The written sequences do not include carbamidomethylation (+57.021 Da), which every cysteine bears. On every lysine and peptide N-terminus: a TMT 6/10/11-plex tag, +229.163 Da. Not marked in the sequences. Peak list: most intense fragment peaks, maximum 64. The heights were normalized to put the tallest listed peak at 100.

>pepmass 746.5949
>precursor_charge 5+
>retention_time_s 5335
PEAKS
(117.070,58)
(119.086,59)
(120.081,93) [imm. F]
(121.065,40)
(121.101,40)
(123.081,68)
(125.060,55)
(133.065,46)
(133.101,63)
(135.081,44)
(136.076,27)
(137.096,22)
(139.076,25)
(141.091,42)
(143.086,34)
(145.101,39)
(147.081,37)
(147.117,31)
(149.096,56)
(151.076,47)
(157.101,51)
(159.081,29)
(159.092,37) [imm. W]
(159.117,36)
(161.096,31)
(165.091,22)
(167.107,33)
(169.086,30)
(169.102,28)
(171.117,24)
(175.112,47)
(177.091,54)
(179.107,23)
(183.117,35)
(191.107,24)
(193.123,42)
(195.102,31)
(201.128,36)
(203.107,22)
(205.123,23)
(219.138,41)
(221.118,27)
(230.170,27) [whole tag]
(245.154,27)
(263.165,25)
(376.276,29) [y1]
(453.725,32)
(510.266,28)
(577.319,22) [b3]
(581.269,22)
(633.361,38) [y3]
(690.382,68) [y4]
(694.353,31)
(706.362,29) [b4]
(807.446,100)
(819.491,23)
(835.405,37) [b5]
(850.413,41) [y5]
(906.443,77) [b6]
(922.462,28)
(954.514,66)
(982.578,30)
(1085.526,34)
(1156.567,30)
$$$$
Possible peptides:
1. EAFQ(deam)EALAAAGDKLVVVDFSATWCGPCK (confidence 90%)
Modified residues: deamidation on Q4; Chemical formula: C159[13C]12H265N36[15N]3O49S2; From protein: Thioredoxin (Txn, P10639); Residues: 9-36; Taxon: Mus musculus

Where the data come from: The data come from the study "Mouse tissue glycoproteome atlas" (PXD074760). The analysed material came from Mus musculus. Sample details: strain: C57BL/6N; material: small intestine; extract: glycopeptide enriched (ZIC-HILIC); sex: 5 male and 5 female mice plus pooled reference in one TMT set. The proteins had been digested by trypsin. The measurements used Orbitrap Exploris 240 as the mass spectrometer and HCD for fragmentation.